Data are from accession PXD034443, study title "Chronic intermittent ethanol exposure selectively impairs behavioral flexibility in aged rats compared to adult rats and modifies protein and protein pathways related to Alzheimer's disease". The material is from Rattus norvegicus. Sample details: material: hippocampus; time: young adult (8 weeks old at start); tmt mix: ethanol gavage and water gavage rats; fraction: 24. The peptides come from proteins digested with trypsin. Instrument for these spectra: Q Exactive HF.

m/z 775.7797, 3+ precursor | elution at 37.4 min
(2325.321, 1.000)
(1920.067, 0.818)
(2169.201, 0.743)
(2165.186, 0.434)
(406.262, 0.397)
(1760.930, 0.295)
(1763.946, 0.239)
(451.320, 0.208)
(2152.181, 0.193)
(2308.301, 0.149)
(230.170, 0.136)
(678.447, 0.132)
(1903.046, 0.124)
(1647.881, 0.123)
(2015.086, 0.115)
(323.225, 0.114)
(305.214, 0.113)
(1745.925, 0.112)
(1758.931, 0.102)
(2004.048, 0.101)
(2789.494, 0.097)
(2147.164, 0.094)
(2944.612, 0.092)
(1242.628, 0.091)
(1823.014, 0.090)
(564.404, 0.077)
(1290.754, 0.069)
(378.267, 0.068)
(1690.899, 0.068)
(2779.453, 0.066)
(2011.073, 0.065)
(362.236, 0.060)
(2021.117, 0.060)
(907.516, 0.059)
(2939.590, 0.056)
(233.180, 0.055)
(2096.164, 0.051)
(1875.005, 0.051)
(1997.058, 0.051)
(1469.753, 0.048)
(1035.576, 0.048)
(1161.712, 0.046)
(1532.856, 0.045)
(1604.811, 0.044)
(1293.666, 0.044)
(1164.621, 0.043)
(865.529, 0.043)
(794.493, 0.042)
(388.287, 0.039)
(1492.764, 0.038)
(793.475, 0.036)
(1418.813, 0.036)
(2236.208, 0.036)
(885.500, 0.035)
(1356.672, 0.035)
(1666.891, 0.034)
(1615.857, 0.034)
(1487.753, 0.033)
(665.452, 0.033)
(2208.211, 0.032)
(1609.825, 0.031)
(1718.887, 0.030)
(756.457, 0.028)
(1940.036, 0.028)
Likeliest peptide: (+304.21)-TPPK(+304.21)EEQNDNLK(+304.21), 0.99
Chemical formula: C83[13C]21H172N20[15N]6O32; Error: +0.6 ppm; Share of listed intensity explained: 47%; Source protein: Protein odr-4 homolog (Odr4, A0A8I6AVP7); Order not shown by the fragments: P3-K4
Ion assignments:
* 305.214 = whole tag
* 378.267 = a1
* 406.262 = b1
* 451.320 = y1
* 564.404 = y2
* 678.447 = y3
* 756.457 = PPK(+304.21)E internal
* 793.475 = y4
* 885.500 = PPK(+304.21)EE internal
* 907.516 = y5
* 1035.576 = y6
* 1161.712 = b5
* 1164.621 = y7
* 1290.754 = b6
* 1293.666 = y8
* 1418.813 = b7
* 1532.856 = b8
* 1647.881 = b9
* 1823.014 = y10
* 1875.005 = b11
* 1903.046 = y11-NH3
* 1920.067 = y11
* 2325.321 = p